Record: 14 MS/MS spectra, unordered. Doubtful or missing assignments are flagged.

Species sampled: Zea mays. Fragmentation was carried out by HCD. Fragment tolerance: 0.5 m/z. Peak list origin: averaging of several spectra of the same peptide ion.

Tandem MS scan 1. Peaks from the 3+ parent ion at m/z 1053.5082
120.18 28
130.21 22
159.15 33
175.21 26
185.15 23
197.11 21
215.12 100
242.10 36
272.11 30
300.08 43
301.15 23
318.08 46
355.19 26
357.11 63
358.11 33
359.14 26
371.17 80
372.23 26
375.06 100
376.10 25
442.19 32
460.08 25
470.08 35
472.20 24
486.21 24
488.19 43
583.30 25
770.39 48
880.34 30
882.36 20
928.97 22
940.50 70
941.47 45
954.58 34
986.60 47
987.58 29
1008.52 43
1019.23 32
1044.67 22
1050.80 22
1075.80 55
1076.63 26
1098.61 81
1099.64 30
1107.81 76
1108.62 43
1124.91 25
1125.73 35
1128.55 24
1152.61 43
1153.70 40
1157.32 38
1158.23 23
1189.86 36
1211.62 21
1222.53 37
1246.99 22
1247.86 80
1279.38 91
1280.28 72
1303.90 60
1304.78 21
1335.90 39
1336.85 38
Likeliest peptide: DW(+15.99)GLIDEVIEN(+0.98)RPASFM(+15.99)PDGIGGGLDVPR
Match probability: 0.99
PTMs: oxidation on W2, deamidation on N11 and oxidation on M17 | Calculated mass: 3157.5026 Da | Bond coverage: 15 of 28 | Stretches of unproven order: D1-W2, I9-M17, P18-D19, G22-L25
Marked peaks:
- immonium F, 120.18
- y1, 175.21
- y2, 272.11
- b2-H2O or y5(2+), 300.08
- b2, 318.08
- b3-H2O or y7(2+), 357.11
- y3, 371.17
- y3 iso1, 372.23
- b3, 375.06
- b3 iso1, 376.10
- y9(2+), 442.19
- y4, 486.21
- b4, 488.19
- b5-H2O, 583.30
- y8, 770.39
- y10, 940.50
- y10 iso1, 941.47
- y21(2+), 1107.81
- y12, 1152.61
- y22(2+), 1157.32
- y23(2+), 1222.53
- y24(2+), 1279.38
- y25(2+), 1335.90

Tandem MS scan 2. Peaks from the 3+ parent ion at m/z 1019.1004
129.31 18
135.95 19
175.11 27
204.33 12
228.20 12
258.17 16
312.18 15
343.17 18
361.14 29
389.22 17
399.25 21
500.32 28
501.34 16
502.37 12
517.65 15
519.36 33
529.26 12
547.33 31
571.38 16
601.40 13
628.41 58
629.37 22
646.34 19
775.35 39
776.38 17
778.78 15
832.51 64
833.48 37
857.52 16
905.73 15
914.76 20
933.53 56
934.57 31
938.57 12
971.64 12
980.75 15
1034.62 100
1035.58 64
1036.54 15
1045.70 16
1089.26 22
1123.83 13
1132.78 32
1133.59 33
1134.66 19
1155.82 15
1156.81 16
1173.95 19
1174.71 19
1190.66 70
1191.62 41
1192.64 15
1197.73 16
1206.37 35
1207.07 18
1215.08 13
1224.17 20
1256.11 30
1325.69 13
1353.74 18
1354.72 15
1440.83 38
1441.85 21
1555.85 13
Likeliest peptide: ASSDWVMTSMMN(+0.98)GTDSYGVTTGFGATSHR
Match probability: 0.99
PTMs: deamidation on N12 | Calculated mass: 3054.2794 Da | Bond coverage: 21 of 28 | Stretches of unproven order: A1-D4, T8-M10, M11-N12, G13-T14
Marked peaks:
- y1, 175.11
- b3-H2O, 228.20
- y2, 312.18
- b4-H2O, 343.17
- b4, 361.14
- b7(2+), 389.22
- y3, 399.25
- y4, 500.32
- y15(3+), 519.36
- b5-H2O, 529.26
- b5, 547.33
- y5, 571.38
- y6, 628.41
- y6 iso1, 629.37
- b6, 646.34
- y7, 775.35
- y7 iso1, 776.38
- y15(2+), 778.78
- y8, 832.51
- y8 iso1, 833.48
- y17(2+), 857.52
- y9, 933.53
- y9 iso1, 934.57
- y19-H2O(2+), 971.64
- y19(2+), 980.75
- y10, 1034.62
- y10 iso1, 1035.58
- y11, 1133.59
- y11 iso1, 1134.66
- y12, 1190.66
- y12 iso1, 1191.62
- y13, 1353.74
- y13 iso1, 1354.72
- y14, 1440.83
- y14 iso1, 1441.85
- y15, 1555.85

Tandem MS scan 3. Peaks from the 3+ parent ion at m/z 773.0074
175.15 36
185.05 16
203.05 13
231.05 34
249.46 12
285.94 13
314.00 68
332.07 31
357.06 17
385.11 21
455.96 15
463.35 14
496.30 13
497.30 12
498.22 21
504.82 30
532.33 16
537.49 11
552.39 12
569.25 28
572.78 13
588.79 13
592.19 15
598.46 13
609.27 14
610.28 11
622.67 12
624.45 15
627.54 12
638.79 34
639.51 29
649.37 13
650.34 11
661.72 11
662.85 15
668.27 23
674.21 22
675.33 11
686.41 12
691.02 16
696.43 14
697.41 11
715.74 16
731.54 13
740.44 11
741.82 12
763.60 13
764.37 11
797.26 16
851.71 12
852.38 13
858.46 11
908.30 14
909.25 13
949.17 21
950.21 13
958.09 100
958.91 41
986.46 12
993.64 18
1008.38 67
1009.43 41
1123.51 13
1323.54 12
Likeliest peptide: DDTAPN(+0.98)GNAHTVDPNEVAHADR
Match probability: 0.65
Other contenders: DDTAPNGN(+0.98)AHTVDPNEVAHADR, probability 0.30
Too few site-determining ions to place the modification firmly.
Marked peaks, taking the likeliest candidate:
- y1, 175.15
- a2, 203.05
- b2, 231.05
- b3-H2O, 314.00
- b3, 332.07
- b4-H2O, 385.11
- y4, 498.22
- y9(2+), 504.82
- y5, 569.25
- b12-H2O(2+), 588.79
- y6, 668.27
- y7, 797.26
- y16(2+), 852.38
- y18(2+), 958.09
- y19(2+), 993.64
- y9, 1008.38
- y9 iso1, 1009.43
- y10, 1123.51
- y12, 1323.54

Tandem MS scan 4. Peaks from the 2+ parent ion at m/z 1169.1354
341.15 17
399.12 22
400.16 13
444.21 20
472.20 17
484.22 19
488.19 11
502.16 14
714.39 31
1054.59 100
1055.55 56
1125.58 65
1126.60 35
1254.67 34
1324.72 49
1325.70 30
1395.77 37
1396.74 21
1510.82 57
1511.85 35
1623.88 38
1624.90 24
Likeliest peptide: AMLGVEIIDAAQAPLLVAWAER
Match probability: 0.90
PTMs: none | Calculated mass: 2336.2562 Da | Bond coverage: 7 of 21 | Stretches of unproven order: A1-V5, E6-I7, A11-Q12, P14-R22
Marked peaks:
- a5, 444.21
- b5, 472.20
- b7, 714.39
- y9, 1054.59
- y9 iso1, 1055.55
- y10, 1125.58
- y10 iso1, 1126.60
- y12, 1324.72
- y12 iso1, 1325.70
- y13, 1395.77
- y13 iso1, 1396.74
- y14, 1510.82
- y14 iso1, 1511.85
- y15, 1623.88
- y15 iso1, 1624.90

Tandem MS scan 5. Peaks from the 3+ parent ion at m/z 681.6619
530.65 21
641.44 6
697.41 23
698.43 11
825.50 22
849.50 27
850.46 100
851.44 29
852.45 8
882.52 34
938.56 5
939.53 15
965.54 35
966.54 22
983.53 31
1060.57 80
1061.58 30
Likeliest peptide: ALHGGNFQGTPIGVSMDN(+0.98)AR
Match probability: 0.90
PTMs: deamidation on N18 | Calculated mass: 2041.9640 Da | Bond coverage: 5 of 19 | Stretches of unproven order: A1-F7, P11-I12, G13-R20
Marked peaks:
- y10(2+), 530.65
- b7, 697.41
- b7 iso1, 698.43
- b8, 825.50
- y8, 850.46
- y8 iso1, 851.44
- b9, 882.52
- b10-H2O, 965.54
- b10-H2O iso1, 966.54
- b10, 983.53
- y10, 1060.57
- y10 iso1, 1061.58

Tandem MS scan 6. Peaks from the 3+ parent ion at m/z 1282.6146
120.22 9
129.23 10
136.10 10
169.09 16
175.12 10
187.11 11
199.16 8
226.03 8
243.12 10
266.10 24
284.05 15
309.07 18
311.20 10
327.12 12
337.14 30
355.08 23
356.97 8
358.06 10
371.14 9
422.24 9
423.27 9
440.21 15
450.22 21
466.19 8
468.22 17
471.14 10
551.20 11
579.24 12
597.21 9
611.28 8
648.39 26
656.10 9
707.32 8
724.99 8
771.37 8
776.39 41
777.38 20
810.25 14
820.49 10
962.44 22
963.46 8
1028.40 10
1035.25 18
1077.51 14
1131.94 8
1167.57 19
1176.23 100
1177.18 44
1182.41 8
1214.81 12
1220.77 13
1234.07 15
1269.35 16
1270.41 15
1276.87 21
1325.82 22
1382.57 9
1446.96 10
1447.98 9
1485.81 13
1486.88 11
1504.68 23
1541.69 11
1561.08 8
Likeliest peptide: EGPALEQLDELLADPAN(+0.98)HGAFDFAFVDADKPNYVR
Match probability: 0.99
PTMs: deamidation on N17 | Calculated mass: 3844.8220 Da | Bond coverage: 17 of 34 | Stretches of unproven order: E1-G2, D9-E10, L11-A13, P15-D22, F23-V26, A28-D29, N32-V34
Marked peaks:
- immonium Y, 136.10
- y1, 175.12
- b2, 187.11
- b3-H2O, 266.10
- b3, 284.05
- a4, 327.12
- b4-H2O, 337.14
- b4, 355.08
- a5, 440.21
- b5-H2O, 450.22
- b5, 468.22
- y4, 551.20
- b6-H2O, 579.24
- b6, 597.21
- y5, 648.39
- b7-H2O, 707.32
- y13(2+), 771.37
- y6, 776.39
- y6 iso1, 777.38
- y8, 962.44
- y8 iso1, 963.46
- y18(2+) or y28-H2O(3+), 1035.25
- y9, 1077.51
- a11 or y21-H2O(2+), 1167.57
- y21(2+), 1176.23
- y33(3+), 1220.77
- y22(2+), 1234.07
- prec-H2O(3+), 1276.87
- y25(2+), 1382.57
- y27(2+), 1504.68
- y13, 1541.69
- y28(2+), 1561.08

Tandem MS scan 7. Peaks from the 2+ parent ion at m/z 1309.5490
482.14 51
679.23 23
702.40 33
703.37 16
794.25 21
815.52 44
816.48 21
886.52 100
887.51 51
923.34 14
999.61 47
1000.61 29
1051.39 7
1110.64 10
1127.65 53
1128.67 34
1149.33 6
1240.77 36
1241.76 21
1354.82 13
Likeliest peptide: (+42.01)-AS(+79.97)DS(+79.97)DVDEDELLQIALQEQAAR
Match probability: 0.90
PTMs: acetylation on the N-terminus, phosphorylation on S2 and phosphorylation on S4 | Calculated mass: 2617.0834 Da | Bond coverage: 6 of 21 | Stretches of unproven order: A1-L11, Q17-R22
Marked peaks:
- b6-H3PO4, 679.23
- y6, 702.40
- y6 iso1, 703.37
- b7-H3PO4, 794.25
- y7, 815.52
- y7 iso1, 816.48
- y8, 886.52
- y8 iso1, 887.51
- b8-H3PO4, 923.34
- y9, 999.61
- y9 iso1, 1000.61
- y10-NH3, 1110.64
- y10, 1127.65
- y10 iso1, 1128.67
- y11, 1240.77
- y11 iso1, 1241.76

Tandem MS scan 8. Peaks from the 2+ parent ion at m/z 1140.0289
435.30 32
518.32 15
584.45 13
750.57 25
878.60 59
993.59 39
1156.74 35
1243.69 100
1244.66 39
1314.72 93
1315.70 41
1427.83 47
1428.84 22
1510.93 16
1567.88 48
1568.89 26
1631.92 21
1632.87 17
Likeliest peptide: AM(+15.99)ALNMGM(+15.99)LASYDQSVELFR
Match probability: 0.45
Other contenders: AMALNM(+15.99)GM(+15.99)LASYDQSVELFR, probability 0.40; other, probability 0.15
Too few site-determining ions to place the modification firmly.
Marked peaks, taking the likeliest candidate:
- y3, 435.30
- y6, 750.57
- y7, 878.60
- y8, 993.59
- y9, 1156.74
- y10, 1243.69
- y10 iso1, 1244.66
- y11, 1314.72
- y11 iso1, 1315.70
- y12, 1427.83
- y12 iso1, 1428.84
- y14, 1631.92
- y14 iso1, 1632.87

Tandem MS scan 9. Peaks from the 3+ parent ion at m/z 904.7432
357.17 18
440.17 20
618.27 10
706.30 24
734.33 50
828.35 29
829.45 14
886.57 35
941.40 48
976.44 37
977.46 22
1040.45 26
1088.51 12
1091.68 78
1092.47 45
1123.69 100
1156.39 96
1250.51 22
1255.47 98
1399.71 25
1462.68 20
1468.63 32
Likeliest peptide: ANSGHPGLPMGC(+57.02)APMGHVLYDEVM(+15.99)R
Match probability: 0.90
PTMs: carbamidomethylation on C12 and oxidation on M24 | Calculated mass: 2711.2077 Da | Bond coverage: 7 of 24 | Stretches of unproven order: A1-H5, P6-L8, P9-A13, P14-M15, G16-H17, Y20-R25
Marked peaks:
- y10(2+), 618.27
- a8, 706.30
- b8, 734.33
- y6, 828.35
- y6 iso1, 829.45
- b18(2+), 886.57
- y7, 941.40
- y8, 1040.45
- y20(2+), 1123.69
- b13, 1250.51
- y12, 1462.68

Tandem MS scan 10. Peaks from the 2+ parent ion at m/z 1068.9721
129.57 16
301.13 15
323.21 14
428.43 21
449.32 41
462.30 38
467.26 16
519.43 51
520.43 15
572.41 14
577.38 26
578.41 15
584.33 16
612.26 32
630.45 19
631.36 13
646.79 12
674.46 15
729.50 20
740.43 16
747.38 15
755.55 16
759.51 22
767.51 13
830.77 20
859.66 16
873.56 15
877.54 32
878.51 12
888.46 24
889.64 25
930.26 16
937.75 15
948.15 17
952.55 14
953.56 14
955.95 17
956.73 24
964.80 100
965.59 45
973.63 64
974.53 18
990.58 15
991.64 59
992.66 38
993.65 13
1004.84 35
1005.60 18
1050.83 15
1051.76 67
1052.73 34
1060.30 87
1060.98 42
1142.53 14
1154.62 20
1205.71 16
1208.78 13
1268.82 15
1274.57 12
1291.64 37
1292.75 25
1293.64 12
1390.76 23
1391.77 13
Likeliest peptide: EPNGSYVVHYNHYDGSNGK
Match probability: 0.99
PTMs: none | Calculated mass: 2135.9297 Da | Bond coverage: 10 of 18 | Stretches of unproven order: N3-V7, G15-K19
Marked peaks:
- b3-H2O, 323.21
- y5, 462.30
- b5-H2O, 467.26
- y6, 577.38
- b6-H2O, 630.45
- b7-H2O, 729.50
- y7, 740.43
- b7, 747.38
- y8, 877.54
- y8 iso1, 878.51
- y17(2+), 955.95
- y9, 991.64
- y9 iso1, 992.66
- y18(2+), 1004.84
- prec-H2O(2+), 1060.30
- y10, 1154.62
- y11, 1291.64
- y11 iso1, 1292.75
- y12, 1390.76
- y12 iso1, 1391.77

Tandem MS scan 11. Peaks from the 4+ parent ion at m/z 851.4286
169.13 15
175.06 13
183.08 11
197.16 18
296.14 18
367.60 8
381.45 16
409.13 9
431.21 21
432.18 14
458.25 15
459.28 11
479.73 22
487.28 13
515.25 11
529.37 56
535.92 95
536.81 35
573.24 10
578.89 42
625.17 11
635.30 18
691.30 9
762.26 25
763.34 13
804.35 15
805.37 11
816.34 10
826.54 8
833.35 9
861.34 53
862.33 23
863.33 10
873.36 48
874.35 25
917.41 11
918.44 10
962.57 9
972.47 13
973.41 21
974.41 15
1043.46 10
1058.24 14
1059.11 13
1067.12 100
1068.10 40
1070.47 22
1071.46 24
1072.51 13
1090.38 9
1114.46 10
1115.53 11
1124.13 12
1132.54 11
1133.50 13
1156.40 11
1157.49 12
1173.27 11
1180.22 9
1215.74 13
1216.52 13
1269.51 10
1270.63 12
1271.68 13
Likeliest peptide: ASEHAEHVPVVIPIAAEHEDLN(+0.98)AVGNEDALVR
Match probability: 0.90
Other contenders: ASEHAEHVPVVIPIAAEHEDLNAVGN(+0.98)EDALVR, probability 0.10
Too few site-determining ions to place the modification firmly.
PTMs: deamidation on N22 | Calculated mass: 3401.6852 Da | Bond coverage: 15 of 31 | Stretches of unproven order: A1-E6, P13-I14, A15-N22, N26-E27, A29-V31
Marked peaks, taking the likeliest candidate:
- y1, 175.06
- b8(2+), 431.21
- y4, 458.25
- b9(2+), 479.73
- b10(2+), 529.37
- y5, 573.24
- b11(2+), 578.89
- b6, 625.17
- b12(2+), 635.30
- b7, 762.26
- b7 iso1, 763.34
- y7, 816.34
- a8, 833.35
- b8, 861.34
- b8 iso1, 862.33
- y8, 873.36
- y8 iso1, 874.35
- y18(2+), 962.57
- y9, 972.47
- y10, 1043.46
- y21(2+), 1124.13
- b11, 1156.40
- b23(2+), 1216.52
- b12, 1269.51
- y12 or y24(2+), 1271.68

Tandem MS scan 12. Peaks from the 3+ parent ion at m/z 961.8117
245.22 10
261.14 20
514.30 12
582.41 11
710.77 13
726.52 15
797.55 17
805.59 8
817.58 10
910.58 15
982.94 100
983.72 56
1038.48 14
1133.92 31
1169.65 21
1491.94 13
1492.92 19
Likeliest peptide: C(+57.02)AAGGNSATEPYIVAHN(+0.98)FLLAHATAVAR
Match probability: 0.35
Other contenders: C(+57.02)AAGGN(+0.98)SATEPYIVAHNFLLAHATAVAR, probability 0.25; other, probability 0.40
Too few site-determining ions to place the modification firmly.
Marked peaks, taking the likeliest candidate:
- b6-NH3, 514.30
- y20-H2O(3+), 726.52
- y18(2+), 982.94
- y19-H2O(2+), 1038.48
- y21(2+), 1133.92
- y11, 1169.65
- y14, 1492.92

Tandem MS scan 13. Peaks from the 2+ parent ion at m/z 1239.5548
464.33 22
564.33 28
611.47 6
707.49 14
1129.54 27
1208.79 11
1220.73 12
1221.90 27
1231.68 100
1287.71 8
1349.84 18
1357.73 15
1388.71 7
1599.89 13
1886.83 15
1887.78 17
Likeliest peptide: EYRDTTLNGAVEQMYNEMASR
Match probability: 0.90
PTMs: none | Calculated mass: 2477.0951 Da | Bond coverage: 7 of 20 | Stretches of unproven order: E1-D4, T5-L7, N8-A10, Q13-Y15, N16-E17, M18-R21
Marked peaks:
- y4, 464.33
- b4, 564.33
- y6, 707.49
- y9, 1129.54
- b11, 1220.73
- b12, 1349.84
- y11, 1357.73
- y14, 1599.89

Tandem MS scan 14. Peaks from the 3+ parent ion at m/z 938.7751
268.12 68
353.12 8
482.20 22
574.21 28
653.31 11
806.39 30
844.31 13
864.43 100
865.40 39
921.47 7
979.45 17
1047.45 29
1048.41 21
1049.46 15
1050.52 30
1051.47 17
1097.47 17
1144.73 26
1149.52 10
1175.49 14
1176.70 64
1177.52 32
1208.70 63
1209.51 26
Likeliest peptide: AITLPGQGEIM(+15.99)DM(+15.99)M(+15.99)EVADPDAVHAVR
Match probability: 0.90
PTMs: oxidation on M11, oxidation on M13 and oxidation on M14 | Calculated mass: 2813.3034 Da | Bond coverage: 7 of 25 | Stretches of unproven order: A1-L4, P5-M11, D12-E15, P19-V22, H23-R26
Marked peaks:
- b3-H2O, 268.12
- y4, 482.20
- a7, 653.31
- y22(3+), 806.39
- y15(2+), 844.31
- y8, 864.43
- y8 iso1, 865.40
- y9, 979.45
- y10, 1050.52
- y10 iso1, 1051.47
- y11, 1149.52
- y22(2+), 1208.70